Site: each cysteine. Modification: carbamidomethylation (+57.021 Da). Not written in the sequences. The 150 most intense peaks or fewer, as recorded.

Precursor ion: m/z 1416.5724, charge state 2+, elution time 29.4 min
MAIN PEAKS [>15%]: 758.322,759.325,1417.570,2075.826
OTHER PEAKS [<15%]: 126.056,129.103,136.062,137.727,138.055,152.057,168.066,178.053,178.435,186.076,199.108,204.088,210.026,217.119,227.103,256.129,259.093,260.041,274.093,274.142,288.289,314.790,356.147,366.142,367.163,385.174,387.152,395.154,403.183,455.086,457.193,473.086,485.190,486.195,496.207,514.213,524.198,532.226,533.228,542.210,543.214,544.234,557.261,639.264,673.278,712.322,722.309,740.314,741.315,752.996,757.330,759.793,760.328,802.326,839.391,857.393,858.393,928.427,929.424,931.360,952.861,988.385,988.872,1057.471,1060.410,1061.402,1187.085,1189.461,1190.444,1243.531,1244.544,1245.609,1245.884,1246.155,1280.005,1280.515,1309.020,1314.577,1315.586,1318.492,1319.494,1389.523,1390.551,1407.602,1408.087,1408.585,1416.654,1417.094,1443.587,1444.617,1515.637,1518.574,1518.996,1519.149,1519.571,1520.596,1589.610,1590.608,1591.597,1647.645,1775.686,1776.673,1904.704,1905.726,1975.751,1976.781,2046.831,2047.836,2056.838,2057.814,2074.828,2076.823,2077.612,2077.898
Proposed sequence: REEEEEEEEEAEAGEEAVPEEEGPT [0.99]
Calculated mass: 2831.1265 Da; Precursor mass error: +1.3 ppm; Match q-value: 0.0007; Species: Homo sapiens; Neutral mass: 2831.130 Da; Peptide ends: one end was not made by the enzyme
Labelled peaks: 199.108 y2-18, 217.119 y2, 227.103 PE internal, 256.129 y3-18, 259.093 EE internal, 274.142 y3, 356.147 PEE internal, 385.174 y4-18, 387.152 EAGE internal, 403.183 y4, 485.190 PEEE internal, 486.195 PEEE internal+i, 514.213 y5-18, 532.226 y5, 533.228 y5+i, 542.210 PEEEG internal, 543.214 PEEEG internal+i, 544.234 b4, 639.264 PEEEGP internal, 673.278 b5, 740.314 y7-18, 741.315 y7-18+i, 758.322 y7, 759.325 y7+i, 759.793 b12(2+), 760.328 y7+2i, 802.326 b6, 839.391 y8-18, 857.393 y8, 858.393 y8+i, 928.427 y9, 929.424 y9+i, 931.360 b7, 952.861 b16(2+), 988.385 b17(2+), 1057.471 y10, 1060.410 b8, 1189.461 b9, 1243.531 y12, 1244.544 y12+i, 1280.005 b22(2+), 1280.515 b22(2+)+i, 1314.577 y13, 1315.586 y13+i, 1318.492 b10, 1319.494 b10+i, 1389.523 b11, 1518.574 b12, 1519.571 b12+i, 1589.610 b13, 1590.608 b13+i, 1775.686 b15, 1904.704 b16, 1975.751 b17, 2046.831 a18, 2047.836 a18+i, 2056.838 b18-18, 2057.814 b18-17, 2074.828 b18, 2075.826 b18+i, 2076.823 b18+2i

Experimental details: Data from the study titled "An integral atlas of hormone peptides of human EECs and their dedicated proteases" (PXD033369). organism=Homo sapiens. Sample details: genotype: PCSK1 knockout. Proteins were cut into peptides with trypsin. Recorded on Orbitrap Exploris 480.